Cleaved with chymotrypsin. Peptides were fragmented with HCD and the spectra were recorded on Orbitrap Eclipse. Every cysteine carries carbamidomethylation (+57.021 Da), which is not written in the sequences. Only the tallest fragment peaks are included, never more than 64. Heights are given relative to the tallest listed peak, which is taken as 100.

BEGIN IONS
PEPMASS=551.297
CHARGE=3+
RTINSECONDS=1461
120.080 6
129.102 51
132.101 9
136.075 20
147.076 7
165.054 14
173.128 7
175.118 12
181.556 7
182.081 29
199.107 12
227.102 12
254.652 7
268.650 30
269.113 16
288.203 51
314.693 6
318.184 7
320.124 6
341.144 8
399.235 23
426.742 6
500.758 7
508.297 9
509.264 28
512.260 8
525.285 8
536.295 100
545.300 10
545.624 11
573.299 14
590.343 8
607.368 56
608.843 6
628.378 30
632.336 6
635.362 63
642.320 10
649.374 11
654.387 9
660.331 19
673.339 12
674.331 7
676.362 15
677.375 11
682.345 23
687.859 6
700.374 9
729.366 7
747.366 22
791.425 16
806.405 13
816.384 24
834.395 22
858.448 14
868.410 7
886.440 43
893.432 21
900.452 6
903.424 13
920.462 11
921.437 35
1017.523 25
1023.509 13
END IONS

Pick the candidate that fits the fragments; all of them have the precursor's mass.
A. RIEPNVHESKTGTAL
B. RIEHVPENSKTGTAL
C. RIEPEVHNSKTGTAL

Answer: B
Totals of matched b and y ions: 4 for A, 12 for B and 5 for C.

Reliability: very strong
Annotated peaks:
* 132.101 = y1
* 268.650 = b4^2
* 318.184 = b5^2
* 341.144 = int PEN
* 399.235 = b3
* 500.758 = y10-NH3^2
* 508.297 = a4
* 509.264 = y10^2
* 536.295 = b4
* 545.300 = precursor-H2O^3
* 545.624 = precursor-NH3^3
* 590.343 = y6
* 607.368 = a5
* 635.362 = b5
* 677.375 = y7
* 791.425 = y8
* 920.462 = y9
* 1017.523 = y10